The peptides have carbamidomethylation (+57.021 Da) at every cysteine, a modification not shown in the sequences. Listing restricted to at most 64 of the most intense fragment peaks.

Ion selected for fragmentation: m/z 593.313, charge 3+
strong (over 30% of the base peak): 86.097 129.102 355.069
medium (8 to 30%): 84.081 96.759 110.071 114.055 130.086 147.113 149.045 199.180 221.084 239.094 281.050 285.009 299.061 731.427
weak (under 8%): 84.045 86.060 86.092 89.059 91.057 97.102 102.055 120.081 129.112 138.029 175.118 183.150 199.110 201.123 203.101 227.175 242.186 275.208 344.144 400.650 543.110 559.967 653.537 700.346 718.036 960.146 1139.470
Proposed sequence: [+42.0106]-ATEKIDM[+15.9949]SLDDIIKK
ID confidence: 90%
Modifications: acetylation on the N-terminus and oxidation on M7; Calculated mass: 1776.9179 Da; Backbone bonds with an ion: 6 of 14; Observed mass: 1776.917 Da
Labelled peaks:
m/z 147.113: y1
m/z 275.208: y2
m/z 731.427: y6
m/z 114.055: b1
m/z 344.144: b3
m/z 700.346: b6
m/z 129.102: y1-H2O
m/z 130.086: y1-NH3
m/z 86.060: a1
m/z 84.045: immonium E-H2O
m/z 84.081: immonium K-NH3
m/z 86.097: immonium L/I
m/z 102.055: immonium E

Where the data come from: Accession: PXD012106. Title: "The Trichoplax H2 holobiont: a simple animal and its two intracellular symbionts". Species of origin: Trichoplax sp. H2. Recorded for this sample: material: whole animals. Digestion of the proteins employed trypsin. Instrument: Q Exactive (fragmentation by HCD).